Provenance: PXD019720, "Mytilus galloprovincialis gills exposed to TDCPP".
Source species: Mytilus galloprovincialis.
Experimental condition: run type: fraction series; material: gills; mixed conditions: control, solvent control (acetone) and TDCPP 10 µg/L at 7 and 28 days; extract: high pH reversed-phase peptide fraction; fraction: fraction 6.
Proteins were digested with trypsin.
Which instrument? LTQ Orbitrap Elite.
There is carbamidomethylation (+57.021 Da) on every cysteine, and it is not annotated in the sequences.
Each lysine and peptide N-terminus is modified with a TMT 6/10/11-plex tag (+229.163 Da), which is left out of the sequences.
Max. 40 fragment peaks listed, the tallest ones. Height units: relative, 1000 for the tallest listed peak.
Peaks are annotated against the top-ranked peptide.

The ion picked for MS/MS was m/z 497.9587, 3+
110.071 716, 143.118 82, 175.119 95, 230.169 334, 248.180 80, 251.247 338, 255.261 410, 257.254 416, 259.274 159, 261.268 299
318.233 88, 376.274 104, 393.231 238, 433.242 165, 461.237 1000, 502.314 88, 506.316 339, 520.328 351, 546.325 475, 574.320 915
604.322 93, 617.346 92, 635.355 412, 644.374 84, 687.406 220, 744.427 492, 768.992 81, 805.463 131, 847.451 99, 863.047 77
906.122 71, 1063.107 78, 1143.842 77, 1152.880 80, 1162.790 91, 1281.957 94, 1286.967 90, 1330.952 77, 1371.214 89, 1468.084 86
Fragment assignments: y1 at 376.274, y3 at 520.328, y4 at 635.355, y6 at 805.463, b2 at 461.237, b3 at 574.320, b4 at 687.406, b5 at 744.427, y3-H2O at 502.314, y4-H2O at 617.346, a2 at 433.242, a3 at 546.325, tag ion at 230.169
Top candidate: ACIIGLDGSK
Est. probability: 99%
Alternative assignments: none
Calculated mass: 1490.8532 Da
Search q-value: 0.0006
Measured neutral mass: 1490.854 Da
Residues whose order the peaks leave open: A1-C2, G8-S9